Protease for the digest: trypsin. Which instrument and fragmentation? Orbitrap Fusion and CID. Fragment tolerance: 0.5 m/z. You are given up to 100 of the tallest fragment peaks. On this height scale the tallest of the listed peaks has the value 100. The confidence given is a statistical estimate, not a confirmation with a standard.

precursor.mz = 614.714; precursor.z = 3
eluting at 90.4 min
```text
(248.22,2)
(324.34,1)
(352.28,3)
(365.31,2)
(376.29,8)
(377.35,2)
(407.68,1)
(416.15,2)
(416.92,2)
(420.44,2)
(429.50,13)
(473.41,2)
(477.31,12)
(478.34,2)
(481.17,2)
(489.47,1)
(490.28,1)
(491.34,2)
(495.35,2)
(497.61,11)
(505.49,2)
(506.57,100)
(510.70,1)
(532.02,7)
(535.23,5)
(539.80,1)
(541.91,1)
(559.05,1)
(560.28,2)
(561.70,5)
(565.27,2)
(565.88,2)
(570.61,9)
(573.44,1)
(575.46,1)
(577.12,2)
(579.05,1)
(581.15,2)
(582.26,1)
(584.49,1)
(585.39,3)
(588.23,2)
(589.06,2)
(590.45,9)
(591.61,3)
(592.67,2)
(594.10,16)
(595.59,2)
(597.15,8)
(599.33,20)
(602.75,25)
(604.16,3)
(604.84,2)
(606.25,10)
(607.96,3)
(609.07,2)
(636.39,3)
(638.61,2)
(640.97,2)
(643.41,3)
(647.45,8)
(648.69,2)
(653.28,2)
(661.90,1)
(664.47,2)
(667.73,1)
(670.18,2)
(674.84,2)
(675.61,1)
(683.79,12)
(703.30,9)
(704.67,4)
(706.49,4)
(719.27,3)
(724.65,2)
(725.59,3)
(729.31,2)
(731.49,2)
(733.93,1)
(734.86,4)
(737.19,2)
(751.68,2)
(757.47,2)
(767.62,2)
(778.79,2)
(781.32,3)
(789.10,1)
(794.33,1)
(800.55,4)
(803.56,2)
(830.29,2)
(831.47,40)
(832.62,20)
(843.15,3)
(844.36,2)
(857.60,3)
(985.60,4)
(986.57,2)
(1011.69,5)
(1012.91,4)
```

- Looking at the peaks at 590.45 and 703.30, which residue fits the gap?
  Gap of 112.85 observed, consistent with residue mass 113.08 for leucine or isoleucine (L/I).

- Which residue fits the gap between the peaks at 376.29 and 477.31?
  Subtraction gives 101.02, which matches the residue mass of threonine (T) (101.05).

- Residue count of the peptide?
  The peptide is 12 residues long.

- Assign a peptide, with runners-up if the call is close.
  (+229.16)-FNVIQPGPIK(+42.01)TK(+229.16)
Chance of being right: 99%
Not ruled out: nothing close

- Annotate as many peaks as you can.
  376.29 y(1), 477.31 y(2), 647.45 y(3), 857.60 y(5), 429.50 y(5) 2+, 1011.69 y(7), 506.57 y(7) 2+, 570.61 y(8) 2+, 590.45 b(3), 703.30 b(4), 831.47 b(5), 985.60 b(7), 683.79 b(10) 2+, 478.34 y(2) isotope, 591.61 b(3) isotope, 832.62 b(5) isotope, 986.57 b(7) isotope

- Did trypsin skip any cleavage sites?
  No missed sites.

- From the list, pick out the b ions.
  b3, b4, b5, b7 and b10.

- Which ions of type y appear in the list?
  y1, y2, y3, y5, y7 and y8.

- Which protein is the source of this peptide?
  2,4-dienoyl-CoA reductase [(3E)-enoyl-CoA-producing], mitochondrial (DECR1, Q16698), residues 235 to 246.